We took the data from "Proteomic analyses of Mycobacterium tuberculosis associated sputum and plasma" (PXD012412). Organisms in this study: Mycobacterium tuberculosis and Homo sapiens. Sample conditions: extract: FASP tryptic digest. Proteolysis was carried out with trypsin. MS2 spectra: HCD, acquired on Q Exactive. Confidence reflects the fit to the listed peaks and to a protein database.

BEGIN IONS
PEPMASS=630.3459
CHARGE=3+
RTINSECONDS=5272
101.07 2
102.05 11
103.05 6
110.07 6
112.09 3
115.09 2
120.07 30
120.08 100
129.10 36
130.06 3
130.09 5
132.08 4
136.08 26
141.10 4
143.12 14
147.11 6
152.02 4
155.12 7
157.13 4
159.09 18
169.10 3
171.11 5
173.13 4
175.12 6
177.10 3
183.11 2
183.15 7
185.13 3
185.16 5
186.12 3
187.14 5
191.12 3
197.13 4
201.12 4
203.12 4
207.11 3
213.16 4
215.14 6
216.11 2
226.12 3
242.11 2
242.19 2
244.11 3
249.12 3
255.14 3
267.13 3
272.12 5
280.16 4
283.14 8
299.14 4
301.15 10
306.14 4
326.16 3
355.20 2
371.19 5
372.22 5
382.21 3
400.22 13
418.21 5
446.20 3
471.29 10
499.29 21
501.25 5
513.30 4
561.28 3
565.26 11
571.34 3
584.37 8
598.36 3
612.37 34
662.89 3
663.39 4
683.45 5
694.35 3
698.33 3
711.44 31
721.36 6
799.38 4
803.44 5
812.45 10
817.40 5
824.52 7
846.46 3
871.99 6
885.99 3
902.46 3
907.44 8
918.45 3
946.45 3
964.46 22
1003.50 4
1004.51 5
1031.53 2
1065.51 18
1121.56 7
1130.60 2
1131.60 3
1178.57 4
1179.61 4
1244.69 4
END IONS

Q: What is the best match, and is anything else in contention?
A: KGDVVIVLTGWRPGSGFT (confidence 0.99)

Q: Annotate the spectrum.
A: 120.07: y1 | 267.13: y2 | 565.26: y6 | 721.36: y7 | 907.44: y8 | 964.46: y9 | 1065.51: y10 | 186.12: b2 | 301.15: b3 | 400.22: b4 | 499.29: b5 | 612.37: b6 | 711.44: b7 | 824.52: b8 | 662.89: b12(2+) | 102.05: y1-H2O | 249.12: y2-H2O | 306.14: y3-H2O | 946.45: y9-H2O | 169.10: b2-NH3 | 283.14: b3-H2O | 382.21: b4-H2O | 803.44: b16-NH3(2+) | 372.22: a4 | 471.29: a5 | 584.37: a6 | 683.45: a7 | 185.16: VI-CO internal | 187.14: LT-CO internal | 197.13: LT-H2O internal | 213.16: VI internal | 215.14: LT internal | 216.11: GW-CO internal | 242.11: PGS internal | 244.11: GW internal | 272.12: GDV internal | 371.19: GDVV internal | 446.20: PGSGF internal | 501.25: TGWR internal | 112.09: imm R-NH3 | 120.08: imm F | 159.09: imm W | 663.39: b12(2+) 13C

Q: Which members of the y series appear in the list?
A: y1, y2, y6, y7, y8, y9 and y10.

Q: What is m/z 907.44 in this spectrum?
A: m/z 907.44: y8, the last 8 residues (WRPGSGFT), charge 1+.

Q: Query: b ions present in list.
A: b2, b3, b4, b5, b6, b7, b8 and b12.

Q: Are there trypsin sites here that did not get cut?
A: 1, on the C-terminal side of K1.